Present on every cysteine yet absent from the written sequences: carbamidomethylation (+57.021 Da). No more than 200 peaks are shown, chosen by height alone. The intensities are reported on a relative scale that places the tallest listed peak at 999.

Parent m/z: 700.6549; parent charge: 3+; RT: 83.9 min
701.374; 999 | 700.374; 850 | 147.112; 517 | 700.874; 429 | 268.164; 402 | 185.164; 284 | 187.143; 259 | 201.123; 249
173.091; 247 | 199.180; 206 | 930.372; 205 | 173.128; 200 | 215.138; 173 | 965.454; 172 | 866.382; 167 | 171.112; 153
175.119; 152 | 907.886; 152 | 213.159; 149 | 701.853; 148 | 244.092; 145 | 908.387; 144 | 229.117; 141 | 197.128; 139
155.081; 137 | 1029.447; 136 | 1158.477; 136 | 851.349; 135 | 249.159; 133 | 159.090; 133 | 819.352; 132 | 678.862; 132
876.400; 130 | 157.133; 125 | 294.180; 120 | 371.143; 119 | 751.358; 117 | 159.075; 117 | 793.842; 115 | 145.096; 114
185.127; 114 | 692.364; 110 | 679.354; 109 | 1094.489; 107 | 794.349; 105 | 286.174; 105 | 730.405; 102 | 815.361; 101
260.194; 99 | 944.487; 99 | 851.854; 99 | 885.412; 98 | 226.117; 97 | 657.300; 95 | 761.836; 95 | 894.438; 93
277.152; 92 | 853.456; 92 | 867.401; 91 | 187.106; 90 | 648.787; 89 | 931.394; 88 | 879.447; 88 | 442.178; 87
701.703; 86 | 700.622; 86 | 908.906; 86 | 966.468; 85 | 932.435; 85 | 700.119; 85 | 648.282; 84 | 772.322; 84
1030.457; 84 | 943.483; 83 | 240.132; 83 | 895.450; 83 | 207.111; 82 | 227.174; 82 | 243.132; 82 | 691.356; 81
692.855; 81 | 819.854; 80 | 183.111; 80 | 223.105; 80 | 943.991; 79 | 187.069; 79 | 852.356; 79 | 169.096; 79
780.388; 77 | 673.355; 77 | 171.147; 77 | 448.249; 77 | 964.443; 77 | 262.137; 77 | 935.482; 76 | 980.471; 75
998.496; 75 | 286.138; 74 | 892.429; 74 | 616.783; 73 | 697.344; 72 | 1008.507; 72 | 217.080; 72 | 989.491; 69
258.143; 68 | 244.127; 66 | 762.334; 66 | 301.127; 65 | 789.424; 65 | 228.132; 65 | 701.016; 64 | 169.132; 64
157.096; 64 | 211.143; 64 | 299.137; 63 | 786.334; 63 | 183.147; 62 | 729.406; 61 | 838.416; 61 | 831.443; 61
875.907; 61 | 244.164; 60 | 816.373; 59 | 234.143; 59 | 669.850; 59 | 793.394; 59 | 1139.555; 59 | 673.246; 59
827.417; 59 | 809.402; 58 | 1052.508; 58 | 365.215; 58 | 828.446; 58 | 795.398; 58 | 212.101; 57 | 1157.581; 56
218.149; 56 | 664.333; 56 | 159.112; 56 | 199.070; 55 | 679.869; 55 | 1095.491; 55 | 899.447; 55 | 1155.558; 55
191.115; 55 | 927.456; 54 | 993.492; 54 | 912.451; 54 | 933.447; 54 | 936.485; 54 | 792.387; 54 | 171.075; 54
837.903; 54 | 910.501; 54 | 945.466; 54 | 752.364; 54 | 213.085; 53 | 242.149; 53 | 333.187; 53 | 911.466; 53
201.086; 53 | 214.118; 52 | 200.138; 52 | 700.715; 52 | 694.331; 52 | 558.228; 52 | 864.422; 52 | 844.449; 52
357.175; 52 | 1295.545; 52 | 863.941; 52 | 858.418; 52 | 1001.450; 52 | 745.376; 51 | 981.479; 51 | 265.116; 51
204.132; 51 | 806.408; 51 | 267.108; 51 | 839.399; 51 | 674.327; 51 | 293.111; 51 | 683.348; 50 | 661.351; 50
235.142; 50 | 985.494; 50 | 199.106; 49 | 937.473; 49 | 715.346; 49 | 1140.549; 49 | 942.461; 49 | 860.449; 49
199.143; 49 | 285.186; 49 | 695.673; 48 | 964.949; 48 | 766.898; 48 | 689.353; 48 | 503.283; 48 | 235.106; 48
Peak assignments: y(1)+ = 147.112, b(3)-H2O+ = 268.164, b(2)+ = 173.091, y(8)+ = 930.372, y(9)-CH4SO+ = 965.454, y(8)-CH4SO+ = 866.382, y(16)++ = 907.886, int DGA = 244.092, y(16)++ M+1 = 908.387, b(2)-H2O+ = 155.081, y(9)+ = 1029.447, y(10)+ = 1158.477, y(15)++ = 851.349, y(15)-CH4SO++ = 819.352, y(2)+ = 294.180, y(7)-CH4SO+ = 751.358, y(14)++ = 793.842, a(2)+ = 145.096, y(10)-CH4SO+ = 1094.489, y(14)++ M+1 = 794.349, b(3)+ = 286.174, y(7)+ = 815.361, y(15)++ M+1 = 851.854, y(14)-CH4SO++ = 761.836, y(2)-NH3+ = 277.152, y(11)++ M+1 = 648.787, y(17)-CH4SO++ = 932.435, y(11)++ = 648.282, y(9)+ M+1 = 1030.457, y(15)-CH4SO++ M+1 = 819.854, y(3)++ = 183.111, y(15)++ M+2 = 852.356, y(4)-CH4SO+ = 448.249, y(17)++ = 964.443, int IDG = 286.138, y(14)-CH4SO++ M+1 = 762.334, y(3)+ = 365.215, y(10)-CH4SO+ M+1 = 1095.491, y(7)-CH4SO+ M+1 = 752.364, int IDGA = 357.175, y(11)+ = 1295.545, b(9)+ = 942.461, y(17)++ M+1 = 964.949
Candidate peptides:
* ATLIDGAYHEVDSSEM(+15.99)AFK | 50%
* ATLLDGAYHEVDSSEM(+15.99)AFK | 50%
The I/L forms fit the peaks equally well.

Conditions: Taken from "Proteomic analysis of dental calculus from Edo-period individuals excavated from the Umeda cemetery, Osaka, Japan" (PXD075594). The sample: organism: Homo sapiens; material: dental calculus (archaeological). The protease used was trypsin. Measured on Q Exactive Plus (HCD).